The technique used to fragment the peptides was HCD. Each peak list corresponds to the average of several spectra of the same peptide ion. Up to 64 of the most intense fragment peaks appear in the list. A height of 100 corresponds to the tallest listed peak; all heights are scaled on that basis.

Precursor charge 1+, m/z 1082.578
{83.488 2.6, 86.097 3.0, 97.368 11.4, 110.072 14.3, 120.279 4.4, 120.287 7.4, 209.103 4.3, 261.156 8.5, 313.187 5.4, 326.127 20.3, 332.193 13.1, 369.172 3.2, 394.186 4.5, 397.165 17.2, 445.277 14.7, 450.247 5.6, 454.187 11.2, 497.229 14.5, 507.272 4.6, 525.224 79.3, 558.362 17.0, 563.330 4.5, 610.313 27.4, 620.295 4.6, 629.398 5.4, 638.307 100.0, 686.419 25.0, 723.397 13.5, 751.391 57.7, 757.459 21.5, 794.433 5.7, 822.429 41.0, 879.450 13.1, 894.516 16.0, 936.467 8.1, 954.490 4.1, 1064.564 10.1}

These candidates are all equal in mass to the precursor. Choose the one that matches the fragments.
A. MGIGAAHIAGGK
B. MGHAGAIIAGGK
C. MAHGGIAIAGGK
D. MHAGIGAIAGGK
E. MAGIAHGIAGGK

Answer: B
Tally of matched b and y ions: 9 for A, 17 for B, 12 for C, 10 for D and 8 for E.

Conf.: 0.99
Matched peaks: 261.156 [y(3)] | 332.193 [y(4)] | 445.277 [y(5)] | 558.362 [y(6)] | 629.398 [y(7)] | 686.419 [y(8)] | 757.459 [y(9)] | 894.516 [y(10)] | 326.127 [b(3)] | 397.165 [b(4)] | 454.187 [b(5)] | 525.224 [b(6)] | 638.307 [b(7)] | 751.391 [b(8)] | 822.429 [b(9)] | 879.450 [b(10)] | 936.467 [b(11)] | 620.295 [b(7)-H2O] | 369.172 [a(4)] | 497.229 [a(6)] | 610.313 [a(7)] | 723.397 [a(8)] | 794.433 [a(9)] | 1064.564 [parent-H2O] | 209.103 [HA internal] | 313.187 [AGAI internal] | 86.097 [L/I immonium] | 110.072 [H immonium]